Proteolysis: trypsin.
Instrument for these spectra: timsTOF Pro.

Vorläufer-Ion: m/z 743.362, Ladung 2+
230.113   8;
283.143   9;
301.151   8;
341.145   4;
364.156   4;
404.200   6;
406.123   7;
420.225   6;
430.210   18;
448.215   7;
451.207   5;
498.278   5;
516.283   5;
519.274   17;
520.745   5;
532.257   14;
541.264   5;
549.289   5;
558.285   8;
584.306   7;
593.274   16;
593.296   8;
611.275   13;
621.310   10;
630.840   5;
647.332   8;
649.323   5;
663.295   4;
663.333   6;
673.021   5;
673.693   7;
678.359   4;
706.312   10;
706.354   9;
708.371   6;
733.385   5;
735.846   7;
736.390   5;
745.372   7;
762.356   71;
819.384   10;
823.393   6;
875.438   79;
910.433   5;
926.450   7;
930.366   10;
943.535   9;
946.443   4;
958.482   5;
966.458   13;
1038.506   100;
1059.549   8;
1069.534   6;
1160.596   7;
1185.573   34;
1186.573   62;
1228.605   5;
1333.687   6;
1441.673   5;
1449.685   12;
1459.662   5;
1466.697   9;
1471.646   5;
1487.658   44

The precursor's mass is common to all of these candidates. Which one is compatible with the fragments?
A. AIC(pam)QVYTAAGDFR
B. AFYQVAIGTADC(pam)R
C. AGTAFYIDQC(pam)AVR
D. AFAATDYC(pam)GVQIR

AGTAFYIDQC(pam)AVR, option C.

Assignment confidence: 0.99
Fragment matches:
y4: 519.274
y5: 647.332
y6: 762.356
y7: 875.438
y8: 1038.506
y9: 1185.573
y9^2+: 593.296
b3: 230.113
b4: 301.151
b5: 448.215
b6: 611.275
b4-18: 283.143
b5-18: 430.210
b6-18: 593.274
b7-18: 706.354
a5: 420.225